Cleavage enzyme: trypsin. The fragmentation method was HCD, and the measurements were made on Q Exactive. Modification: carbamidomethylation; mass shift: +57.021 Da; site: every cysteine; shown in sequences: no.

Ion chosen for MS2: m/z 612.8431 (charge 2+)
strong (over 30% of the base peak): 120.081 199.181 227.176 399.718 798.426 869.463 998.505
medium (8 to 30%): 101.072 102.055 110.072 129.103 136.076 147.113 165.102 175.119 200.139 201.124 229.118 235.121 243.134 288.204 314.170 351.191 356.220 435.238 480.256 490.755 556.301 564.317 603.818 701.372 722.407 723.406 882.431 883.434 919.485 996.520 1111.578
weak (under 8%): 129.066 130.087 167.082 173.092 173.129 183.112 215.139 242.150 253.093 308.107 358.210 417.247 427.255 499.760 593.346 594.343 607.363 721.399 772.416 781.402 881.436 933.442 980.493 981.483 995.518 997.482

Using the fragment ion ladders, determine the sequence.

The precursor is at m/z 612.8431, its charge is 2+, and its neutral mass is 1223.672 Da.

y-ion series, C-terminus onward, starting at 19.018 (water plus a proton):
y1 175.119: +156.101 = R
y2 288.204: +113.085 = L/I
y3 417.247: +129.043 = E
y4 564.317: +147.070 = F
y5 701.372: +137.055 = H
y6 798.426: +97.054 = P
y7 869.463: +71.037 = A
y8 998.505: +129.042 = E
y9 1111.578: +113.073 = L/I
Gap between the last y ion and the whole peptide (MH+): 113.10 = L/I

b ladder, starting at 1.007 for a proton, read from the N-terminus:
b2 227.176: +226.169 = perhaps L/I + L/I
b3 356.220: +129.044 = E
b4 427.255: +71.035 = A

The matched peptide is LLEAPHFEIR, calculated mass 1223.666 Da. These steps cannot tell L from I.

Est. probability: 99%
What each peak is: 175.119 y1; 288.204 y2; 417.247 y3; 564.317 y4; 701.372 y5; 351.191 y5(2+); 798.426 y6; 399.718 y6(2+); 869.463 y7; 435.238 y7(2+); 998.505 y8; 499.760 y8(2+); 1111.578 y9; 556.301 y9(2+); 227.176 b2; 356.220 b3; 427.255 b4; 781.402 y6-NH3; 980.493 y8-H2O; 981.483 y8-NH3; 490.755 y8-H2O(2+); 199.181 a2; 215.139 LE-CO internal; 235.121 PH internal; 243.134 LE internal; 314.170 LEA internal; 102.055 imm(E); 110.072 imm(H); 120.081 imm(F)
Probable second peptide in the scan: DIICQIAYAR (2+), giving 229.118 b2; 480.256 y4; 593.346 y5; 721.399 y6; 881.436 y7